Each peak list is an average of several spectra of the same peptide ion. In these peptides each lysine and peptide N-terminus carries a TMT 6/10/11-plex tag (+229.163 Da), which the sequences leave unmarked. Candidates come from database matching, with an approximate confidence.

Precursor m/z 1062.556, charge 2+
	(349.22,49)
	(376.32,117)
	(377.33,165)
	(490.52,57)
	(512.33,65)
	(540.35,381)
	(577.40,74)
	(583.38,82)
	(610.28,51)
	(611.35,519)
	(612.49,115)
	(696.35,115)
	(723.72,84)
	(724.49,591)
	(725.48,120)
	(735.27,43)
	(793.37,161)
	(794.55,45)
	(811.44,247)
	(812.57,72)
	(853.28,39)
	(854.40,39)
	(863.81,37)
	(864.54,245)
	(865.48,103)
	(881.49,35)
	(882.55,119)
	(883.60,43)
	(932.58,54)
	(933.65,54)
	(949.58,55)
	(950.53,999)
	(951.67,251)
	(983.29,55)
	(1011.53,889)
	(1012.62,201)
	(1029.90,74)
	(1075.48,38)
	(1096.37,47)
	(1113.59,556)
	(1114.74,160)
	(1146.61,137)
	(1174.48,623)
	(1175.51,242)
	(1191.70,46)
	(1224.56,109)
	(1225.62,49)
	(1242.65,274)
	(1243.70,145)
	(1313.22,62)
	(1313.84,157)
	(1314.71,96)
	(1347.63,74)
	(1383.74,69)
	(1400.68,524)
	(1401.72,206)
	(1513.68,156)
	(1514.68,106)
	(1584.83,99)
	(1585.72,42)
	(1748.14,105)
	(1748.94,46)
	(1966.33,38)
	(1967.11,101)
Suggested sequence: FYAISAEYPEFSNK
Confidence: 0.99
Modified residues: only the fixed ones
Formula: C95[13C]8H148N18[15N]2O28
Monoisotopic mass: 2123.0981 Da
Share of listed intensity explained: 87%
Bond coverage: 11 of 13
From protein: Calreticulin (CRT, Q9SP22)
Location: 80-93
Order not shown by the fragments: P9-F11
Peak annotations:
- 349.22: a1
- 376.32: y1
- 377.33: b1
- 490.52: y2
- 512.33: a2
- 540.35: b2
- 577.40: y3
- 583.38: a3
- 611.35: b3
- 612.49: b3 isotope
- 696.35: a4
- 724.49: y4 or b4
- 793.37: b5-H2O
- 794.55: b5-H2O isotope
- 811.44: b5
- 812.57: b5 isotope
- 864.54: b6-H2O
- 865.48: b6-H2O isotope
- 882.55: b6
- 883.60: b6 isotope
- 932.58: y6-H2O
- 950.53: y6
- 951.67: y6 isotope
- 1011.53: b7
- 1012.62: b7 isotope
- 1113.59: y7
- 1114.74: y7 isotope
- 1146.61: a8
- 1174.48: b8
- 1175.51: b8 isotope
- 1224.56: y8-H2O
- 1242.65: y8
- 1243.70: y8 isotope
- 1313.84: y9
- 1314.71: y9 isotope
- 1400.68: y10
- 1401.72: y10 isotope
- 1513.68: y11
- 1514.68: y11 isotope
- 1584.83: y12
- 1585.72: y12 isotope

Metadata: The sample was prepared from Zea mays. Precursors were fragmented using CID. Fragments were measured at unit resolution, so match them within 0.5 m/z.